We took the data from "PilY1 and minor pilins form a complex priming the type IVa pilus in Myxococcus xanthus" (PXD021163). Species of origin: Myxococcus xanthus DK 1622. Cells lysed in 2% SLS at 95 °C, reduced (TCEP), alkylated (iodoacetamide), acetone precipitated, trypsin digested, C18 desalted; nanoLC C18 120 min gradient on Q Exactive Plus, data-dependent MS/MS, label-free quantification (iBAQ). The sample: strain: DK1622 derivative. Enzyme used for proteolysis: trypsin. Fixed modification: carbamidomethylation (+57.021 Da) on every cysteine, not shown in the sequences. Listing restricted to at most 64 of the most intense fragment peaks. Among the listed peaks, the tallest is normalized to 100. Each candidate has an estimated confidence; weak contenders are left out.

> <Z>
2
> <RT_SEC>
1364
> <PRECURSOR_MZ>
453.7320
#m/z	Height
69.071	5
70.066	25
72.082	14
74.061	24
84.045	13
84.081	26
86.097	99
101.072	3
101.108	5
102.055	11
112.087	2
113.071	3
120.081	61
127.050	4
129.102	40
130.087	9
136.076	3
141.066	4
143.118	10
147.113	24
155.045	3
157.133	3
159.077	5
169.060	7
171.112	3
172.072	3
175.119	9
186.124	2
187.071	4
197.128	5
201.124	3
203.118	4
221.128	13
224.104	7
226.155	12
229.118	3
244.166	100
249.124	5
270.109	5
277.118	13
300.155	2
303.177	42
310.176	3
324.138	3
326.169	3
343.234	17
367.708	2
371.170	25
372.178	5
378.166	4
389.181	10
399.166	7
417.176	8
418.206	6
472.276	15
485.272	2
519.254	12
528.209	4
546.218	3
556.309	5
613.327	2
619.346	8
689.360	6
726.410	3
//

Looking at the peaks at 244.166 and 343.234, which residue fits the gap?
Taking the difference yields 99.068, in agreement with valine (V), residue mass 99.068.

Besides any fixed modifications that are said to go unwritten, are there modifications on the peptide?
No, nothing to report.

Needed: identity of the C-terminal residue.
Lysine (K).

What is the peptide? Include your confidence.
1. EGTFEVPK (confident, 99%)

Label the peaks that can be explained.
244.166  y2
120.081  imm F
129.102  y1-H2O
84.081  imm K-NH3
70.066  imm P
74.061  imm T
147.113  y1
343.234  y3
472.276  y4
72.082  imm V
277.118  int. FE
221.128  int. TF-CO
84.045  imm E-H2O
226.155  y2-H2O
102.055  a1
130.087  y1-NH3
619.346  y5
417.176  b4-H2O
169.060  b2-H2O
270.109  b3-H2O
101.108  imm K
249.124  int. TF
159.077  a2
197.128  int. VP
378.166  int. TFE
187.071  b2
546.218  b5-H2O
310.176  y5^2+
201.124  int. EV-CO
229.118  int. EV
326.169  int. EVP

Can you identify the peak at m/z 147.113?
m/z 147.113 is labelled y1, which refers to the last residue (K), charge 1+.

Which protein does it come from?
Late embryogenesis abundant-like protein (MXAN_6829, Q1CXC7), residues 128 to 135.

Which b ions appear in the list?
b2.